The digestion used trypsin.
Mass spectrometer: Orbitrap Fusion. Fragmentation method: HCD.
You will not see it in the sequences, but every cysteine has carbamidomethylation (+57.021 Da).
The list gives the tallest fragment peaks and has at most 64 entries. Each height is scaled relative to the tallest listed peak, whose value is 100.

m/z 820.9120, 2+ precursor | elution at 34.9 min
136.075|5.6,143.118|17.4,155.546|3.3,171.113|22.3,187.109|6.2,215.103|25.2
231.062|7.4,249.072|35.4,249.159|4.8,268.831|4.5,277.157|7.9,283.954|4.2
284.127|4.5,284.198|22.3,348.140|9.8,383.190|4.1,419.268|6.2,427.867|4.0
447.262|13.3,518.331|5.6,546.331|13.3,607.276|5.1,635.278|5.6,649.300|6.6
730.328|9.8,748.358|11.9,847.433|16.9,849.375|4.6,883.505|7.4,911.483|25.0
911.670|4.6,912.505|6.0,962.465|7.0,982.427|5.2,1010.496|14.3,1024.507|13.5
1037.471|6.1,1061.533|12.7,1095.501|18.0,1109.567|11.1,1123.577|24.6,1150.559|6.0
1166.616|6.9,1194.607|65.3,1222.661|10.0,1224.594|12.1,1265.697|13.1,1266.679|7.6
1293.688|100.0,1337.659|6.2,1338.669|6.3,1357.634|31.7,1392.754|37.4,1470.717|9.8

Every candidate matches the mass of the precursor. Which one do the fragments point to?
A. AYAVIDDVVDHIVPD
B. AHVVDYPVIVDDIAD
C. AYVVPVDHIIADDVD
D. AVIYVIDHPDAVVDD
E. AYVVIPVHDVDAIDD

Option D. The b and y ions that match come to 3 for A, 0 for B, 2 for C, 15 for D and 4 for E.

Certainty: 99%
Fragment ions:
ion	m/z
imm(Y)	136.075
a2	143.118
b2	171.113
int(VD-28)	187.109
int(VD)	215.103
y2-18	231.062
y2	249.072
int(IY-28)	249.159
int(IY)	277.157
int(PDA)	284.127
b3	284.198
y3	348.140
a4	419.268
b4	447.262
b5	546.331
y7	730.328
y8-18	849.375
y9	982.427
y10	1095.501
b10	1123.577
a11	1166.616
b11	1194.607
a12	1265.697
b12	1293.688
y12	1357.634
b13	1392.754
y13	1470.717